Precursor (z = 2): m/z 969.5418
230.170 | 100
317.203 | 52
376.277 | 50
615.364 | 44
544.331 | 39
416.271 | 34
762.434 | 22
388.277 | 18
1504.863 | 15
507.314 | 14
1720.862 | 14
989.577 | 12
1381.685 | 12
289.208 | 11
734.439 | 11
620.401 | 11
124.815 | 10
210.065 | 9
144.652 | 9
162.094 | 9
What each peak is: y1 +K(+229.16) 376.277, y2 +M 507.314, y3 +L 620.401, y4 +N 734.439, b1 +(+229.16)-S 317.203, b2 +V 416.271, b3 +Q 544.331, b4 +A 615.364, b5 +F 762.434, a1 289.208, a2 388.277, cleaved tag 230.170
Candidates, best first:
- (+229.16)-SVQAFLEEANLMK(+229.16) (confident)
Modified residues: a TMT 6/10/11-plex tag on the N-terminus and a TMT 6/10/11-plex tag on K13; Chemical formula: C81[13C]8H146N18[15N]2O25S; Mass error: -0.4 ppm; Matched intensity: 82%; Cleavages seen: 9 of 12; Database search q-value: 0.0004; Source protein: Tyrosine-protein kinase Lyn (LYN, P07948); Organism: Homo sapiens; Specificity: one end was not made by the enzyme

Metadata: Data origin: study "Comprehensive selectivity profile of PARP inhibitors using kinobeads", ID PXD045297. The sample derives from Homo sapiens. Conditions of this sample: material: lysate mix of HEK293, K-562, HepG2 cells and placenta; method: kinobeads pull-down, TMT labelled. enzyme=trypsin.